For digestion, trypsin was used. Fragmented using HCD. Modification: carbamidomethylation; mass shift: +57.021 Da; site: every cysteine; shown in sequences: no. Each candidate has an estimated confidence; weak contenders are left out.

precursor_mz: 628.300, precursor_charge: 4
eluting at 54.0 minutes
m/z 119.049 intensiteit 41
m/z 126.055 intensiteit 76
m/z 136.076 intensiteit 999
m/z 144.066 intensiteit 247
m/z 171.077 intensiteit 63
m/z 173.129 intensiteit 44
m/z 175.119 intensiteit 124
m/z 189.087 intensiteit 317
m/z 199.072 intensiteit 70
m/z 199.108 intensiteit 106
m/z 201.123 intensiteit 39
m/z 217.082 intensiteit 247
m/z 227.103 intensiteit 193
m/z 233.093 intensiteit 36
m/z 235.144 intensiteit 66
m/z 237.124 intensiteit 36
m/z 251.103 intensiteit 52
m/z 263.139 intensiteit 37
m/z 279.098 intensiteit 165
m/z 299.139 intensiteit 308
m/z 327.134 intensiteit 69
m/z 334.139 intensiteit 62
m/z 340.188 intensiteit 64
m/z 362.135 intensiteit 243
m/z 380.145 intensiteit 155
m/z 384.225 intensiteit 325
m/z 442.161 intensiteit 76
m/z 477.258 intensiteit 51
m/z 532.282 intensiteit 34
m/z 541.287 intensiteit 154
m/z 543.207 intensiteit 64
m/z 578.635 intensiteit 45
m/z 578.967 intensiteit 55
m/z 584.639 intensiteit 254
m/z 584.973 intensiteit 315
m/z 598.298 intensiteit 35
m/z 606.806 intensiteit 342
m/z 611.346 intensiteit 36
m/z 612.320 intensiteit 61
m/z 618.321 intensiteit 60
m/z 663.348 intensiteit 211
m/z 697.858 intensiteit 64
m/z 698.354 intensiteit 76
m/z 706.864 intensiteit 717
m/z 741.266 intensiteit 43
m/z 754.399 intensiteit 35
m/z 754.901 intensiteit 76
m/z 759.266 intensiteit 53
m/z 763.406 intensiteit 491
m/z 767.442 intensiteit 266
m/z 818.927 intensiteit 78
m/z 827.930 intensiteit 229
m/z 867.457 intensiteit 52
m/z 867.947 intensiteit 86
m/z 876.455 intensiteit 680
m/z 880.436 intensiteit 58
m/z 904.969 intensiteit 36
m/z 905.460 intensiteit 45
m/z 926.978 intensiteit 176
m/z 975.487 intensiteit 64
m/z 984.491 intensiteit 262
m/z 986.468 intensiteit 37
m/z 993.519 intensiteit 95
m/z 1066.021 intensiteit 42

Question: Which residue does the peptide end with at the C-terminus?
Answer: Arginine (R).

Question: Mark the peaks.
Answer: 175.12 (y(1) +R), 767.44 (y(5)), 384.23 (y(5) 2+), 477.26 (y(7) 2+ +AD), 541.29 (y(8) 2+ +Q), 606.81 (y(9) 2+ +M), 663.35 (y(10) 2+ +L), 706.86 (y(11) 2+ +S), 763.41 (y(12) 2+ +L), 827.93 (y(13) 2+ +E), 876.46 (y(14) 2+ +P), 584.64 (y(14) 3+), 926.98 (y(15) 2+ +T), 618.32 (y(15) 3+), 984.49 (y(16) 2+ +D), 1066.02 (y(17) 2+ +Y), 217.08 (b(2) +DT), 380.15 (b(3) +Y), 543.21 (b(4) +Y), 532.28 (y(8)-H2O 2+), 598.30 (y(9)-NH3 2+), 697.86 (y(11)-H2O 2+), 698.35 (y(11)-NH3 2+), 754.40 (y(12)-H2O 2+), 818.93 (y(13)-H2O 2+), 867.46 (y(14)-H2O 2+), 867.95 (y(14)-NH3 2+), 975.49 (y(16)-H2O 2+), 199.07 (b(2)-H2O), 362.14 (b(3)-H2O), 741.27 (b(6)-H2O), 189.09 (a(2)), 173.13 (internal-LS-CO), 199.11 (internal-TP), 201.12 (internal-LS), 227.10 (internal-PE), 251.10 (internal-YD-CO), 279.10 (internal-YD), 299.14 (internal-YY-CO), 327.13 (internal-YY), 340.19 (internal-PEL), 442.16 (internal-YYD), 136.08 (immonium Y), 584.97 (y(14) 3+ 13C)

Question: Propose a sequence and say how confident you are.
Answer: DTYYDTPELSLMQADHWLRR
Assignment confidence: firm

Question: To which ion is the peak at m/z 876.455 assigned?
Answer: The annotation at m/z 876.455 is y(14) 2+, which stands for the last 14 residues (PELSLMQADHWLRR), charge 2+.

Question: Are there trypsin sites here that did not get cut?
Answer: Yes, 1: after R19.

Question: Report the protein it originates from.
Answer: Thiamine-triphosphatase (THTPA, Q9BU02), residues 37 to 56.

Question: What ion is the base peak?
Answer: The m/z 136.076 peak is immonium Y, meaning the immonium ion of tyrosine.